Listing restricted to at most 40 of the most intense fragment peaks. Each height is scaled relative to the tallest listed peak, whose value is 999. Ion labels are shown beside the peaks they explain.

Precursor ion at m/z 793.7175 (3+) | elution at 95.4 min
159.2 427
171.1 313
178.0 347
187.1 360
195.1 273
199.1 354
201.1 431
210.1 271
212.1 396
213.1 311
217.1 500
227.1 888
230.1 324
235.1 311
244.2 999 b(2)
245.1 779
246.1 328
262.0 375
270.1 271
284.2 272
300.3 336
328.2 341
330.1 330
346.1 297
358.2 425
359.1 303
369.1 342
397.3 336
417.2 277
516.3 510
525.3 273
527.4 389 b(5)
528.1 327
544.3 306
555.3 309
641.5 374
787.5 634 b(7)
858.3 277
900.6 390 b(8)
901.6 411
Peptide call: KDPEGLFLQDNIVAEFSVDEN [strong]
Modified residues: none; Elemental formula: C105H159N25O38; Matched intensity: 15%; Bond coverage: 4 of 20; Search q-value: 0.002; Peptide ends: one end was not made by the enzyme; Order not shown by the fragments: K1-D2, P3-G5, L6-F7, Q9-N21

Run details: Enzymatic digestion was performed using trypsin. MS2 fragmentation method: HCD. Fragments were measured at unit resolution, so match them within 0.5 m/z.